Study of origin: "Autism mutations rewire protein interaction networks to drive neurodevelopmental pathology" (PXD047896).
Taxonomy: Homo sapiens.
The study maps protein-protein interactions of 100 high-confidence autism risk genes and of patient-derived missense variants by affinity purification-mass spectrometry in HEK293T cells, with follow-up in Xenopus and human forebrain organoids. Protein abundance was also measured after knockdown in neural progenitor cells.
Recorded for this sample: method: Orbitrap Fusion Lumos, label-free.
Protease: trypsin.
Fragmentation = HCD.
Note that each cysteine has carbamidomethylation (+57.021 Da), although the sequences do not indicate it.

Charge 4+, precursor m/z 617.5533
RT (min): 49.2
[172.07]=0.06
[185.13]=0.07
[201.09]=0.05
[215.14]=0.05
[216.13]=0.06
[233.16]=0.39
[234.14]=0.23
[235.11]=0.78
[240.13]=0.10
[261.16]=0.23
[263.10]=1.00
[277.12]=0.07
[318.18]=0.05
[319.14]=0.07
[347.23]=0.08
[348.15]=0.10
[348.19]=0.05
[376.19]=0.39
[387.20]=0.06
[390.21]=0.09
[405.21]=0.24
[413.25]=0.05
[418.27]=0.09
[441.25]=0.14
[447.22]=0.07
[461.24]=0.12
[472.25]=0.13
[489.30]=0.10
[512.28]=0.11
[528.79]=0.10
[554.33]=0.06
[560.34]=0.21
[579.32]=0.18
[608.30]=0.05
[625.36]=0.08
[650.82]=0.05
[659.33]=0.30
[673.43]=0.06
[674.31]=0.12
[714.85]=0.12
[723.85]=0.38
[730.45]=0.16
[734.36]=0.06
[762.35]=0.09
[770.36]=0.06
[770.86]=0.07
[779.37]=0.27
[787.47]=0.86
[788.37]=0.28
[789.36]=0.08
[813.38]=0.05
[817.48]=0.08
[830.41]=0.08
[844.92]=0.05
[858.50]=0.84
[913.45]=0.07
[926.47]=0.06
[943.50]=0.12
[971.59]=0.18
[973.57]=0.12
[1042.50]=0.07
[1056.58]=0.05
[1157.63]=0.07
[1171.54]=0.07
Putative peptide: LFEAFGNIEECTILRGPDGNSK
Conf.: 0.99
Alternative assignments: nothing close
PTMs: only the fixed ones
Formula: C107H167N29O36S
Calculated monoisotopic mass: 2466.1849 Da
Explained intensity: 39%
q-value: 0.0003
Precursor neutral mass: 2466.184 Da
Order taken from the database: L1-F2, G6-N7, G16-D18, S21-K22
Fragment assignments: y2 +SK (234.14); y3 +N (348.19); y4 +G (405.21); y7 +GPD (674.31); y8 +R (830.41); y9 +L (943.50); y9++ (472.25); y10 +I (1056.58); y10++ (528.79); y11 +T (1157.63); y11++ (579.32); y12++ +C (659.33); y13++ +E (723.85); y14++ +E (788.37); y15++ +I (844.92); b2 +LF (261.16); b3 +E (390.21); b4 +A (461.24); b5 +F (608.30); b7 +GN (779.37); y2-H2O (216.13); y8-NH3 (813.38); y9-NH3 (926.47); y12-NH3++ (650.82); y13-H2O++ (714.85); b7-NH3 (762.35); a2 (233.16); int(FGN) (319.14); int(FEA) (348.15)
Probable co-eluting peptide: DFLAGGIAAAISK (2+, m/z 617.35): b2 (263.10); y3 (347.23); b3 (376.19); y4 (418.27); b4 (447.22); y5 (489.30); y6 (560.34); y7 (673.43); y8 (730.45); y9 (787.47); y10 (858.50); y11 (971.59)